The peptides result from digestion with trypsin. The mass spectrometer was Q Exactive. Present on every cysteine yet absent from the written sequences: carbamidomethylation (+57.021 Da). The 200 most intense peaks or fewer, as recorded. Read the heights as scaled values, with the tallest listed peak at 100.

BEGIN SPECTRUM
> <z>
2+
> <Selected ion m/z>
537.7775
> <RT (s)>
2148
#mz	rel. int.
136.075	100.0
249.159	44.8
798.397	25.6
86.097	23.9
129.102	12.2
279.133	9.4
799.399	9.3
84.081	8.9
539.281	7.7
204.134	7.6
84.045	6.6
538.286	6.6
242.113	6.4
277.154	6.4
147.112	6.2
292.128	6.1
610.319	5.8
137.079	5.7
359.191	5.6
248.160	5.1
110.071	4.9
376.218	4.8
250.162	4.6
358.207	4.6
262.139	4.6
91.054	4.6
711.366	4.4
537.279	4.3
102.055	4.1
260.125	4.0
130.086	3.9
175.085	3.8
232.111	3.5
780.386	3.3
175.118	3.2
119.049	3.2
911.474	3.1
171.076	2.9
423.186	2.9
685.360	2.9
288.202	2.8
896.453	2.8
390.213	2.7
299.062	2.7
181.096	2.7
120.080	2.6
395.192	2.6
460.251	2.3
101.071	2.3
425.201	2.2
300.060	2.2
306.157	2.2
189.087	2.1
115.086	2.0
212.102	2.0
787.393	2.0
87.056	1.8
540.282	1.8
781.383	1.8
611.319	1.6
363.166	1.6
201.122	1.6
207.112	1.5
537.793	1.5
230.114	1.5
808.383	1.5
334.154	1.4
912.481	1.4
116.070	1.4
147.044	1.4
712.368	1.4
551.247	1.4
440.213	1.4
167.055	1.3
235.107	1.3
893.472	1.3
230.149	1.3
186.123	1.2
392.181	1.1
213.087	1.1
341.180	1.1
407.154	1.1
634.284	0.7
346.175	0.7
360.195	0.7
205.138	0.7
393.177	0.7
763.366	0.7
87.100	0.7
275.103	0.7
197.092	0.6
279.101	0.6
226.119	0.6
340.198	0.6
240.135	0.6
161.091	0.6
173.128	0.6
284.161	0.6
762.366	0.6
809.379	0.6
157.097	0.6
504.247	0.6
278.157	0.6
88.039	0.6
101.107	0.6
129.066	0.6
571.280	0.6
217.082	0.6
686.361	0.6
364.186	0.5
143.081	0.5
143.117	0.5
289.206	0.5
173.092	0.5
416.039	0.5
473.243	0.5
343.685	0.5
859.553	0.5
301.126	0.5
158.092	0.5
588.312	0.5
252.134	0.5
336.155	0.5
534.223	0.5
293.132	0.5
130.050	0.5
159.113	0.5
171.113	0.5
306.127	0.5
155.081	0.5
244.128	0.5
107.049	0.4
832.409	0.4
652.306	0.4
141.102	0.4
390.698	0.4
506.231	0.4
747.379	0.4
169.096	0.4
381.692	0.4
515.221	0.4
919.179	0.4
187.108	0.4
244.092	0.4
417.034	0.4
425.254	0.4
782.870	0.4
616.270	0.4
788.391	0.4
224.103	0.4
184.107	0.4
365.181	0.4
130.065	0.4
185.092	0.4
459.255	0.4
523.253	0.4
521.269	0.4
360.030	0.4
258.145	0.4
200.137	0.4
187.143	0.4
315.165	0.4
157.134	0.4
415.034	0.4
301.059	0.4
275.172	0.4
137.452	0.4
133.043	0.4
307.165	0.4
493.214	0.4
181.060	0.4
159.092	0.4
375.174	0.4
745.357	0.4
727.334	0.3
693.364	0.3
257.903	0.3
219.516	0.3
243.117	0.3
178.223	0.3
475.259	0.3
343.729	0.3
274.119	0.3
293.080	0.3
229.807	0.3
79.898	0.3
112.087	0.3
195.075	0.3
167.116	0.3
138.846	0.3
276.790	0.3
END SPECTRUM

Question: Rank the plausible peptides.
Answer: {"YLSTAYQTK": "99%"}

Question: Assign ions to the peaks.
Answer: 136.075 -> immonium Y | 249.159 -> a2 | 798.397 -> y7 | 86.097 -> immonium L/I | 129.102 -> y1-H2O | 799.399 -> y7 13C | 84.081 -> immonium K-NH3 | 84.045 -> immonium Q-NH3 | 242.113 -> int(STA-H2O) | 277.154 -> b2 | 147.112 -> y1 | 292.128 -> int(YQ) | 610.319 -> y5 | 137.079 -> immonium Y 13C | 359.191 -> y3-NH3 | 248.160 -> y2 | 376.218 -> y3 | 250.162 -> a2 13C | 358.207 -> y3-H2O | 711.366 -> y6 | 260.125 -> int(STA) | 130.086 -> y1-NH3 | 780.386 -> y7-H2O | 911.474 -> y8 | 171.076 -> int(ST-H2O) | 423.186 -> int(STAY) | 101.071 -> immonium Q | 189.087 -> int(ST) | 212.102 -> int(QT-H2O) | 781.383 -> y7-H2O 13C | 611.319 -> y5 13C | 363.166 -> int(AYQ) | 201.122 -> int(LS) | 207.112 -> int(AY-CO) | 230.114 -> int(QT) | 912.481 -> y8 13C | 712.368 -> y6 13C | 235.107 -> int(AY) | 893.472 -> y8-H2O | 230.149 -> y2-H2O | 346.175 -> b3-H2O | 360.195 -> y3-NH3 13C | 393.177 -> int(YQT) | 87.100 -> immonium L/I 13C | 161.091 -> int(ST-CO) | 173.128 -> int(LS-CO) | 278.157 -> b2 13C | 101.107 -> immonium K | 364.186 -> b3 | 173.092 -> int(TA) | 336.155 -> int(TAY) | 293.132 -> int(YQ) 13C | 155.081 -> int(TA-H2O) | 390.698 -> y7-H2O^2 | 521.269 -> y4-H2O | 243.117 -> int(STA-H2O) 13C

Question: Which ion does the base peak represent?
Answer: mz=136.075; ion=immonium Y; description=the immonium ion of tyrosine

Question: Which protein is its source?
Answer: CLIC2 (MEDL_67841, A0A8S3VMX2), residues 215 to 223.

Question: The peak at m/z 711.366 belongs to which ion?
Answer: The ion y6 accounts for m/z 711.366: the last 6 residues (TAYQTK), charge 1+.